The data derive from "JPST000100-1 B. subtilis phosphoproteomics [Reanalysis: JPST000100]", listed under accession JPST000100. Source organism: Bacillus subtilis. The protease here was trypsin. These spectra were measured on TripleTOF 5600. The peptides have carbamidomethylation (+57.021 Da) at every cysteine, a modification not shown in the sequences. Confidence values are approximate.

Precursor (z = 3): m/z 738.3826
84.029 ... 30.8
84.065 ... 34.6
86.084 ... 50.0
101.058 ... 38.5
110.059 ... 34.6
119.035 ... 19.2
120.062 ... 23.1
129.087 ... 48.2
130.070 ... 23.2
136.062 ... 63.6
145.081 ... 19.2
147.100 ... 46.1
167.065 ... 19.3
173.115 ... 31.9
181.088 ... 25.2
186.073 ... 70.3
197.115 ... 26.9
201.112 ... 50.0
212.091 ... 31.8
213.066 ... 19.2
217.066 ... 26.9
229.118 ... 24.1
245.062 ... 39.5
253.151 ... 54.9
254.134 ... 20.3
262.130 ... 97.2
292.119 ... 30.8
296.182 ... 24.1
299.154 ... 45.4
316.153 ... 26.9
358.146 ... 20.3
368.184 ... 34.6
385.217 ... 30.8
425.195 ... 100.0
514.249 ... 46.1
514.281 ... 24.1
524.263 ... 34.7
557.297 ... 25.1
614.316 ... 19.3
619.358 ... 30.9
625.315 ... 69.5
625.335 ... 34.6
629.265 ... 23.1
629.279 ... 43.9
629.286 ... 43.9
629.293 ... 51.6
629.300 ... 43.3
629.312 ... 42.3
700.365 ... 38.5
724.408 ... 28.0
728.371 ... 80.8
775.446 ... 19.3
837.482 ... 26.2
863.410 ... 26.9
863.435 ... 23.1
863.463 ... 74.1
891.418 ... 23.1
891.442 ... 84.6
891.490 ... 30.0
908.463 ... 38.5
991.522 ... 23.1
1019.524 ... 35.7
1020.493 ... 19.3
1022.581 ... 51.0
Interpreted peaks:
425.195  y3+
524.263  y4+
625.315  y5+
837.482  y7+
629.286  b5+
728.371  b6+
891.418  b7+
Proposed sequence: DELRDVYQTAGQLVTVYDK
Confidence: 0.90
PTMs: none; Chemical formula: C97H153N25O34; Backbone bonds with an ion: 7 of 18; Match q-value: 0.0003; Protein match: Uncharacterized protein YhfF (yhfF, O07604); Protein positions: 44-62